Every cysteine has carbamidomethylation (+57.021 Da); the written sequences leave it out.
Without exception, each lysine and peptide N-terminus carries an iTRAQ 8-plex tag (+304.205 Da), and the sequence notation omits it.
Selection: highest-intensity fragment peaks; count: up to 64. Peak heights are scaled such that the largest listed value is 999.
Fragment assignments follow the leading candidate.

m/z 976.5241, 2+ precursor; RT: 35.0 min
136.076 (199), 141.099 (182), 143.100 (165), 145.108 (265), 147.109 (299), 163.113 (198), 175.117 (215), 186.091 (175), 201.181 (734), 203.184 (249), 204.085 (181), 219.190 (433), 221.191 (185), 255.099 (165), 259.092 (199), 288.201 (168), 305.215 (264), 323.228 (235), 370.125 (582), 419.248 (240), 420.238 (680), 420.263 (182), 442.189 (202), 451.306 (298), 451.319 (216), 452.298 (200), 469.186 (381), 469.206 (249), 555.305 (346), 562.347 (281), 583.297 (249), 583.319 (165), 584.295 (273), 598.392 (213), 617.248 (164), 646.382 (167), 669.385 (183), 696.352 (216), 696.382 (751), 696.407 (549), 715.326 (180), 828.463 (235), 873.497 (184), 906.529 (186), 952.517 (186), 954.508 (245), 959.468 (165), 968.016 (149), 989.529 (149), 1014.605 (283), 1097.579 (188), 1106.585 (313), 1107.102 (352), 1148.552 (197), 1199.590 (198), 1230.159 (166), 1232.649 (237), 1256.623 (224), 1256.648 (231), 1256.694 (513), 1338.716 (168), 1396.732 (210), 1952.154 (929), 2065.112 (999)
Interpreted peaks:
| m/z | ion |
|---|---|
| 451.319 | y1 +K |
| 598.392 | y2 +F |
| 828.463 | y4 +TE |
| 1256.694 | y8 |
| 420.238 | b1 +D |
| 583.297 | b2 +Y |
| 696.382 | b3 +I |
| 906.529 | b5 +PI |
| 1106.585 | b7-H2O |
| 555.305 | a2 |
| 968.016 | precursor-NH3^2 |
| 136.076 | imm. Y |
| 305.215 | intact tag |
Best candidate: DYIPISMTEFK, 99%
Formula: C76[13C]14H142N18[15N]2O25S
Calculated monoisotopic mass: 1951.0586 Da
Precursor mass error: -12.8 ppm
Explained intensity: 24%
Bonds covered: 7 of 10
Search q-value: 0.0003
Neutral mass: 1951.034 Da
Stretches of unproven order: P4-I5, S6-M7, T8-E9

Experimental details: Taxonomy: Arachis hypogaea. The sample: run type: fraction series; material: shell; extract: high-pH reversed-phase peptide fraction; itraq channels: mixed treatment conditions. The proteins underwent trypsin digestion. Instrument: TripleTOF 5600.